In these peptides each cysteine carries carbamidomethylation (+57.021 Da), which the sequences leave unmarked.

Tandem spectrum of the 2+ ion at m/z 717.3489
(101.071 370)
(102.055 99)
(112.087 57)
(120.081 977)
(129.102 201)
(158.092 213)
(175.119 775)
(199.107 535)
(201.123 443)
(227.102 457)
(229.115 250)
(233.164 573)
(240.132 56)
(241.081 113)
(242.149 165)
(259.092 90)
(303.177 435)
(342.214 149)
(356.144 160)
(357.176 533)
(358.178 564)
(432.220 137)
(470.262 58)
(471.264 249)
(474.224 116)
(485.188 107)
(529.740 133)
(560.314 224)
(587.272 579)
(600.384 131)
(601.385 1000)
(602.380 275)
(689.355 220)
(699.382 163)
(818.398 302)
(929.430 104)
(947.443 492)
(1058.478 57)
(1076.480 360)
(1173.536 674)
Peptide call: FLPEEEEKEQR
How sure: almost certain, 99%
Could also be: none found
Molecular formula: C62H96N16O23
Calculated mass: 1432.6834 Da
Precursor mass error: -0.1 ppm
Matched intensity: 66%
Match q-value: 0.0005
Source protein: Trichohyalin (TCHH, Q07283)
Residues: 810-820
Protein's organism: Homo sapiens
Precursor neutral mass: 1432.683 Da
Annotation:
mz,ion
101.071,immonium Q
102.055,immonium E
112.087,immonium R-NH3
120.081,immonium F
158.092,y1-NH3
175.119,y1
199.107,int. PE-CO
227.102,int. PE
233.164,a2
241.081,int. EE-H2O
259.092,int. EE
303.177,y2
356.144,int. PEE
432.220,y3
474.224,y7^2+
485.188,int. PEEE
529.740,y8-H2O^2+
560.314,y4
587.272,y9^2+
689.355,y5
818.398,y6
929.430,y7-H2O
947.443,y7
1058.478,y8-H2O
1076.480,y8
1173.536,y9

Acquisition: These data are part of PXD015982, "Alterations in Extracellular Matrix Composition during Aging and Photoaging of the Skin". Biological source: Homo sapiens. Conditions of this sample: material: skin, forearm (sun-exposed). Digestion: trypsin. Spectra were acquired on LTQ Orbitrap Velos.